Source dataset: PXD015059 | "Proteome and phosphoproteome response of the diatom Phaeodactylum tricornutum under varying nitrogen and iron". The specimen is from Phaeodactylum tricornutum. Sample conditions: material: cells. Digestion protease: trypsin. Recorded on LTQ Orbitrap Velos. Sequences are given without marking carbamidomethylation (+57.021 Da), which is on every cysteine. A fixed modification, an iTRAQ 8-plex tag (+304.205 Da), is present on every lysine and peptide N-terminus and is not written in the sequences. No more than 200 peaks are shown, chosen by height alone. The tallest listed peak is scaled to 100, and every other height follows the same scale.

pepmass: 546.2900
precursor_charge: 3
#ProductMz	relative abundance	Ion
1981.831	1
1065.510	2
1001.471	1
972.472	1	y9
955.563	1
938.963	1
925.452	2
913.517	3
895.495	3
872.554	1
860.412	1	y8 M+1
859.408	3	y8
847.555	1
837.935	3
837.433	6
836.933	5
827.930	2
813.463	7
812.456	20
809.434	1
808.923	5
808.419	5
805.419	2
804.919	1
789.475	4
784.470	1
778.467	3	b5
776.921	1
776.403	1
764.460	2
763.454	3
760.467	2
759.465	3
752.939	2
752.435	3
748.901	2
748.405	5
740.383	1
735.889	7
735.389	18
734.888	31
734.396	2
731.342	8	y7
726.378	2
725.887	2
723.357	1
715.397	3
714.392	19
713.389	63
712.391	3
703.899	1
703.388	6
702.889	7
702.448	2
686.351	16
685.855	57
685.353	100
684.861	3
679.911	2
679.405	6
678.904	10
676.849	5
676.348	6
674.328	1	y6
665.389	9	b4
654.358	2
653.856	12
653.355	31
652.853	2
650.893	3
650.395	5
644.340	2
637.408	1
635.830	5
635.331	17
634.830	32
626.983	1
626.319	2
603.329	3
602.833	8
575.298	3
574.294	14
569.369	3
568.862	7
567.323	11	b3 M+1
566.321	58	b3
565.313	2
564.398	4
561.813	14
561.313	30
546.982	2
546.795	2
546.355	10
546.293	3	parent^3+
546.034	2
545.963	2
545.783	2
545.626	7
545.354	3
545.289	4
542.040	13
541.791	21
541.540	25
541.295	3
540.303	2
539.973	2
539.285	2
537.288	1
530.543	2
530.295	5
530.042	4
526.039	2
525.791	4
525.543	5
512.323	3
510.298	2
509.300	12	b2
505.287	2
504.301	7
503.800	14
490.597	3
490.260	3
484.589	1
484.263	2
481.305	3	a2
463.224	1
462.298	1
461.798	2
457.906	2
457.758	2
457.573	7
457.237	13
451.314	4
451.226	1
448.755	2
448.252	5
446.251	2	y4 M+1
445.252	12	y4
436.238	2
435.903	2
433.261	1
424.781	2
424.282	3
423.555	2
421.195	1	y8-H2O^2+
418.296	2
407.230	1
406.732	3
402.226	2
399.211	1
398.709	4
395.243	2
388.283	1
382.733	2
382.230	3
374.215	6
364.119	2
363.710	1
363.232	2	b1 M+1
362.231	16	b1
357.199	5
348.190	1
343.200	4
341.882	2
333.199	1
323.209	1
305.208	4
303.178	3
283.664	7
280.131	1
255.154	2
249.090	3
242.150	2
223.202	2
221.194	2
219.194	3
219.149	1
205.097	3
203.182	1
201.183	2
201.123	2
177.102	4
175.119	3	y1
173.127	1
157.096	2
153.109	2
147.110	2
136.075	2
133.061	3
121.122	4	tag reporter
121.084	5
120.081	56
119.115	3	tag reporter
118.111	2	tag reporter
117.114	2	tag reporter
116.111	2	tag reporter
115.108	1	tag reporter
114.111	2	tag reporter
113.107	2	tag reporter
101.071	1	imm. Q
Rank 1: GFGVLQGNDGNVR (confidence 0.90)
Mods: only the fixed ones
Calculated monoisotopic mass: 1635.8636 Da
Explained intensity: 14%
Bond coverage: 9 of 12
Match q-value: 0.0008
Source protein: HECT-type E3 ubiquitin transferase (PHATRDRAFT_14345, B7G4C4)